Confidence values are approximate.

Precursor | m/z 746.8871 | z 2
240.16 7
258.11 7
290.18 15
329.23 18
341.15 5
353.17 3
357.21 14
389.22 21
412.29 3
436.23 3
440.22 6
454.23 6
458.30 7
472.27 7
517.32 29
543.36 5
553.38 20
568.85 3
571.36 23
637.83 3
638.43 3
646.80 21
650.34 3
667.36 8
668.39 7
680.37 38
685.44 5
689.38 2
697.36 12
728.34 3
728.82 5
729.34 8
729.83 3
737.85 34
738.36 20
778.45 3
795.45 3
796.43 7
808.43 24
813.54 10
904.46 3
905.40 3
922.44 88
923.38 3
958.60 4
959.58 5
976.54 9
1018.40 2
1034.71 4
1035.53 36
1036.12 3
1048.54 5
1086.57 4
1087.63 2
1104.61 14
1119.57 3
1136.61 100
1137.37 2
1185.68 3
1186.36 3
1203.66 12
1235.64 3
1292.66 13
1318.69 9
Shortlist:
- VTGVTLNQYQVDR (confident, 99%)
Elemental formula: C64H105N19O22
Calculated mass: 1491.7682 Da
Share of listed intensity explained: 86%
Cleavages seen: 12 of 12
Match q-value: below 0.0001
Protein: Methyltransferase (AB1Y20_017901, A0AB34JLY3)
Location: 134-146
Measured neutral mass: 1491.760 Da
Assigned peaks: {"b3-H2O+": 240.16, "b3+": 258.11, "y2+": 290.18, "a4+": 329.23, "b4+": 357.21, "y3+": 389.22, "b5-H2O+": 440.22, "b5+": 458.30, "y4+": 517.32, "a6+": 543.36, "b6-H2O+": 553.38, "y9++": 568.85, "b6+": 571.36, "y11++": 646.80, "b7-H2O+": 667.36, "y5+": 680.37, "b7+": 685.44, "y12++": 697.36, "precursor-H2O++": 737.85, "b8-H2O+": 795.45, "b8-NH3+": 796.43, "y6+": 808.43, "b8+": 813.54, "y7-H2O+": 904.46, "y7-NH3+": 905.40, "y7+": 922.44, "y7+ isotope": 923.38, "b9-H2O+": 958.60, "b9-NH3+": 959.58, "b9+": 976.54, "y8+": 1035.53, "b10-H2O+": 1086.57, "b10+": 1104.61, "y9-NH3+": 1119.57, "y9+": 1136.61, "b11-H2O+": 1185.68, "b11+": 1203.66, "y10+": 1235.64, "y11+": 1292.66, "b12+": 1318.69}

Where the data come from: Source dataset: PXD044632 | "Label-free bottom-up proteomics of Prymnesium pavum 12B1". Organism: Prymnesium parvum. The sample: strain: 12B1; material: lyophilized cell pellet; extract: tryptic peptides (urea/SDS lysate). Peptides were generated by digestion with trypsin. Fragmentation: CID; instrument: Orbitrap Fusion. Fragments were measured at unit resolution, so match them within 0.5 m/z.